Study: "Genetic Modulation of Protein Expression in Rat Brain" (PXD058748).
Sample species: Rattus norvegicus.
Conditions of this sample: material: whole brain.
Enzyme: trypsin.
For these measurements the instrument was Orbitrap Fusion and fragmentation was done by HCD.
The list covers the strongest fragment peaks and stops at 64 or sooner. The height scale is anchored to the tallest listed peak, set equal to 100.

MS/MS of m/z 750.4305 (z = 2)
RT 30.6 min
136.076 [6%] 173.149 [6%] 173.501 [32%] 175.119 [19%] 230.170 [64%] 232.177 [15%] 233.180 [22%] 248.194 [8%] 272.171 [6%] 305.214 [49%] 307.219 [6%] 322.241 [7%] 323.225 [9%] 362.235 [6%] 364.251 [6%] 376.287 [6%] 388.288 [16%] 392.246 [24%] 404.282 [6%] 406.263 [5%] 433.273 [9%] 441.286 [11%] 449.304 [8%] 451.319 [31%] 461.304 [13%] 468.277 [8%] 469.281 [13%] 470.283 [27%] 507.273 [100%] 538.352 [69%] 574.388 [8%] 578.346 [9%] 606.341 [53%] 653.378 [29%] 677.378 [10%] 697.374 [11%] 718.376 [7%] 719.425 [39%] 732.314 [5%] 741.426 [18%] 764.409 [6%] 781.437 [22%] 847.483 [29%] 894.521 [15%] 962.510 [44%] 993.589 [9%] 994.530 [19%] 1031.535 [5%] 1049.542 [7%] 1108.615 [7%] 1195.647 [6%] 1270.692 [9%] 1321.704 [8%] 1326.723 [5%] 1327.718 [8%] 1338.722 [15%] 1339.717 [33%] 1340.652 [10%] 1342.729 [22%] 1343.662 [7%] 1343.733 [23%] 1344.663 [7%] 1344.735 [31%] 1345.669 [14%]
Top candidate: [TMTpro]-SDVLQDSK[TMTpro] (near certain)
Mods: a TMTpro tag on the N-terminus and a TMTpro tag on K8; Precursor mass error: -1.6 ppm; Explained intensity: 49%; Backbone bonds with an ion: 7 of 7; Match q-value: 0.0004; Species: Rattus norvegicus; Observed mass: 1498.846 Da; Order not shown by the fragments: none
Fragment assignments:
305.214 → intact tag
364.251 → a1
392.246 → b1
451.319 → y1
507.273 → b2
538.352 → y2
578.346 → a3
606.341 → b3
653.378 → y3
719.425 → b4
741.426 → precursor-H2O²⁺
764.409 → y4-NH3
781.437 → y4
847.483 → b5
894.521 → y5
962.510 → b6
993.589 → y6
1031.535 → b7-H2O
1049.542 → b7
1108.615 → y7